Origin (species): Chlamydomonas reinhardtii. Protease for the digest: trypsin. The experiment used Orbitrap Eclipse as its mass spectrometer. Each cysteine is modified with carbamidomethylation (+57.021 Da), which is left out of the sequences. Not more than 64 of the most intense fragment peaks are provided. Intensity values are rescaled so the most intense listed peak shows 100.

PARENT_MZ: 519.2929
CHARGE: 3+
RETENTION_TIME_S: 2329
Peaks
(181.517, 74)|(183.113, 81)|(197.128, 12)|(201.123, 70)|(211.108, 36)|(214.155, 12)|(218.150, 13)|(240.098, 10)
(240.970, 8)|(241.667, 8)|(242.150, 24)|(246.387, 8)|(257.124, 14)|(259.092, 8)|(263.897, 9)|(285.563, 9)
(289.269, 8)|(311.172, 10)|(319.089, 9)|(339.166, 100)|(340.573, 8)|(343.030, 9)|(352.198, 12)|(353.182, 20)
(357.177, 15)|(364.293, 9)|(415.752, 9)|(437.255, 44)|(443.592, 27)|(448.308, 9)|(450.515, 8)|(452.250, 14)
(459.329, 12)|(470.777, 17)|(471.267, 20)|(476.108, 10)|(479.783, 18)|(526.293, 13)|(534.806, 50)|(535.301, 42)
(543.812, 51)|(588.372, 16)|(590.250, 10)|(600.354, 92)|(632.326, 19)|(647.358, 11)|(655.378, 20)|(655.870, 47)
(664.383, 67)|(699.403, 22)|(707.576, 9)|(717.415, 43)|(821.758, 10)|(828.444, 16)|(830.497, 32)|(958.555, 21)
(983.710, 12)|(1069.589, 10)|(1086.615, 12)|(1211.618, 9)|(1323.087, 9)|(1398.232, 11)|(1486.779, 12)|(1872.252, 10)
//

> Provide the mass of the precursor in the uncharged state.
It is 1554.857 Da, since (m/z − 1.00728) × 3 gives that value.

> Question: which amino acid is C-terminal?
K, that is, lysine.

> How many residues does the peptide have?
The peptide has 13 residues.

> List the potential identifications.
EVQLQQLEELKAK (very high)

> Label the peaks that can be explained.
201.12 [a2] | 211.11 [b2-H2O] | 214.16 [QL-CO internal] | 218.15 [y2] | 242.15 [QL internal] | 257.12 [QQ internal] | 259.09 [EE internal] | 339.17 [b3-H2O] | 357.18 [b3] | 415.75 [y7²⁺] | 452.25 [b4-H2O] | 459.33 [y4] | 470.78 [y8-H2O²⁺] | 471.27 [y8-NH3²⁺] | 479.78 [y8²⁺] | 534.81 [y9-H2O²⁺] | 535.30 [y9-NH3²⁺] | 543.81 [y9²⁺] | 588.37 [y5] | 600.35 [y10²⁺] | 655.38 [y11-H2O²⁺] | 655.87 [y11-NH3²⁺] | 664.38 [y11²⁺] | 699.40 [y6-H2O] | 717.42 [y6] | 830.50 [y7] | 958.56 [y8] | 1069.59 [y9-NH3] | 1086.62 [y9]

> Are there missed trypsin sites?
1, located after K11.

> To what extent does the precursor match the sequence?
Against the calculated m/z of 519.2945, the error is -3.1 ppm.

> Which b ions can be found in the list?
b3.

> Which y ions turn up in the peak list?
y2, y4, y5, y6, y7, y8, y9, y10 and y11.